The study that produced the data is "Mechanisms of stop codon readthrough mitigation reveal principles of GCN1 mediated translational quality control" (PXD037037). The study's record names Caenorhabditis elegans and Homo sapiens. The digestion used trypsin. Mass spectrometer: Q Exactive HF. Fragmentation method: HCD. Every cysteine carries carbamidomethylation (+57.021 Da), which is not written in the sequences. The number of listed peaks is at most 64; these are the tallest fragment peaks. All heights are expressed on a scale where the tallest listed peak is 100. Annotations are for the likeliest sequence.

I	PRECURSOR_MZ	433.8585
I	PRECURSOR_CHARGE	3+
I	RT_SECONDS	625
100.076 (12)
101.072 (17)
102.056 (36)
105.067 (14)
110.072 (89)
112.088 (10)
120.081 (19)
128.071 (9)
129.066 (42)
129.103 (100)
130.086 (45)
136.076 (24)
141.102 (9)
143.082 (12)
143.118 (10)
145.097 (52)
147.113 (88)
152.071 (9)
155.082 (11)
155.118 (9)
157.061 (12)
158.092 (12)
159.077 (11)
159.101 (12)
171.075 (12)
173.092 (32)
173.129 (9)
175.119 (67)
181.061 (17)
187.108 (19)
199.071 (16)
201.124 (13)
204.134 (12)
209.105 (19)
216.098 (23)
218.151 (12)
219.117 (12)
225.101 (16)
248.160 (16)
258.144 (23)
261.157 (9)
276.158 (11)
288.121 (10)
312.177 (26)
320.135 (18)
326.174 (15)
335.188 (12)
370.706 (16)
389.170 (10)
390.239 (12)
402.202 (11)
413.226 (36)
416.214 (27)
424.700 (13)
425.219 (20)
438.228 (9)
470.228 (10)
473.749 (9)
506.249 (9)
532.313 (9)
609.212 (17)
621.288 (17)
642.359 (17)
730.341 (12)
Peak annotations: {"102.056": "a1", "110.072": "immonium H", "112.088": "immonium R-NH3", "158.092": "y1-NH3", "175.119": "y1", "312.177": "y2", "413.226": "y3", "438.228": "y7-CH4SO^2", "470.228": "y7^2", "609.212": "b5-H2O"}
Match: ECAHEM[Oxidation]ITHR, 0.90
PTMs: oxidation on M6
Monoisotopic mass: 1298.5496 Da
Error: +3.1 ppm
Matched intensity: 23%
Bonds covered: 4 of 9
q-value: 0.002
Source protein: Golgi apparatus protein 1 homolog (F14E5.2, Q19459)
Order not shown by the fragments: E1-A3, H4-I7